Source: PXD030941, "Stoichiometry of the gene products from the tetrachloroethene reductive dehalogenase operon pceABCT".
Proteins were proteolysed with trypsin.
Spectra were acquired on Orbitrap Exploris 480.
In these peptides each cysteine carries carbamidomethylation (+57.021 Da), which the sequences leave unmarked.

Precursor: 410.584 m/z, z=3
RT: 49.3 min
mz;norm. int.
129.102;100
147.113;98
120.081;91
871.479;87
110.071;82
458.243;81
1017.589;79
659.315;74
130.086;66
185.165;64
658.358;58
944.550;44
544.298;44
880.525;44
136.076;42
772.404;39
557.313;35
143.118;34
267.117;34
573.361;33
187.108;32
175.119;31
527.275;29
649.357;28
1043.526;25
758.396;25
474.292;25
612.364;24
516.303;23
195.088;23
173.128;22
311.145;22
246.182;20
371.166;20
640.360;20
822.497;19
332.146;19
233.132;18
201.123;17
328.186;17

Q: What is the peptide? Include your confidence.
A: LVHGHIVDLVK (99%)

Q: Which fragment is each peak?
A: 110.071 H immonium, 129.102 y1-H2O, 130.086 y1-NH3, 147.113 y1, 185.165 a2, 246.182 y2, 328.186 IVD internal, 332.146 HGH internal, 474.292 y4, 516.303 a5, 544.298 b5, 573.361 y5, 871.479 b8, 880.525 y8, 1017.589 y9